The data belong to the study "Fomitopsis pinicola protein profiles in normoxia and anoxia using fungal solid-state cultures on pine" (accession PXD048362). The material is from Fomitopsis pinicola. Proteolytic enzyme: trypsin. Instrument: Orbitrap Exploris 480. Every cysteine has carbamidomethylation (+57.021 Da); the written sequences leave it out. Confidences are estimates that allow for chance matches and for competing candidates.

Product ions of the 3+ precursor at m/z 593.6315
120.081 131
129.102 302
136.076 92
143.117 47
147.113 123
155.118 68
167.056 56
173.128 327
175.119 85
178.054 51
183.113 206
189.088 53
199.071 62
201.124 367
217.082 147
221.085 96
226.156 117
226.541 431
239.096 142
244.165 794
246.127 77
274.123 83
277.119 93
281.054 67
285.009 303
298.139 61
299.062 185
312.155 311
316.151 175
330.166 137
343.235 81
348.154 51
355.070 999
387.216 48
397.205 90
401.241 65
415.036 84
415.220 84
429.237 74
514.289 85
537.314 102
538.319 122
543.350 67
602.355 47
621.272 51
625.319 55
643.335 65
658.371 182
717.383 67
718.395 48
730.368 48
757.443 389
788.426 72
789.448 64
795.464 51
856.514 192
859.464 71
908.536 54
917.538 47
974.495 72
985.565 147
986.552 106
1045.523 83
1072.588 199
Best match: M(ox)SICILADAADIDRAK 90%
Modified residues: oxidation on M1
Molecular formula: C73H127N21O26S2
Calculated mass: 1777.8703 Da
Precursor mass error: +1.4 ppm
Share of listed intensity explained: 14%
Backbone bonds with an ion: 9 of 15
Matched peaks: [(147.113, "y_1"), (602.355, "y_5"), (717.383, "y_6"), (788.426, "y_7"), (859.464, "y_8"), (974.495, "y_9"), (1045.523, "y_10"), (348.154, "b_3"), (621.272, "b_5"), (129.102, "y_1-H2O"), (201.124, "y_2-NH3")]
Probable co-eluting peptide: LSEVVDSLVPK/2 at m/z 593.34, with y_2 244.165, b_3 330.166, y_3 343.235, b_4 429.237, y_5 543.350, y_6 658.371, y_7 757.443, y_8 856.514, y_10 1072.588